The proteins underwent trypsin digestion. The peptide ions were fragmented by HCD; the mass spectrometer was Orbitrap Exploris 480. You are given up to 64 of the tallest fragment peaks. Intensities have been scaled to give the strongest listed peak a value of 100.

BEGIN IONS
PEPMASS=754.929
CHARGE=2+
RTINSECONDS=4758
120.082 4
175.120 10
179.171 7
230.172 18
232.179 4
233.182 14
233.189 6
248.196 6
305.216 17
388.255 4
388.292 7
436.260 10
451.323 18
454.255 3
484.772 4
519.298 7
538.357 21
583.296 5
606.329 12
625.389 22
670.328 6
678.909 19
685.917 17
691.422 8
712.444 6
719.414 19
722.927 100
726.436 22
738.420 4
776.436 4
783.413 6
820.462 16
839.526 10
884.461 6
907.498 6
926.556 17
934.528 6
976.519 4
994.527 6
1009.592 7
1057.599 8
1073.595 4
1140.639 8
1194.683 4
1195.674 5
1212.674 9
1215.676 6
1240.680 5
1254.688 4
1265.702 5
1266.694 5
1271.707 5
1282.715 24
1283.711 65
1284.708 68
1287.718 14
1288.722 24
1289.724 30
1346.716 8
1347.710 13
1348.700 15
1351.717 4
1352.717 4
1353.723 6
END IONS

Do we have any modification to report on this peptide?
Yes, the following: a TMTpro tag on the N-terminus, oxidation on M2 and a TMTpro tag on K8.

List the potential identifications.
1) [TMTpro]-MM[Oxidation]SLTSSK[TMTpro] (confidence 90%)
2) [TMTpro]-M[Oxidation]MSLTSSK[TMTpro] (confidence 10%)
The doubt is over which residue is modified.

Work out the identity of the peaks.
722.927  p-CH4SO²⁺
625.389  y3
726.436  y4
538.357  y2
719.414  b4-CH4SO
451.323  y1
926.556  y6
305.216  cleaved tag
820.462  b5-CH4SO
606.329  b3-CH4SO
839.526  y5
436.260  b1
519.298  b2-CH4SO
1009.592  y7-CH4SO
884.461  b5
670.328  b3
907.498  b6-CH4SO
994.527  b7-CH4SO
783.413  b4
583.296  b2
1073.595  y7

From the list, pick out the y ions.
y1, y2, y3, y4, y5, y6 and y7.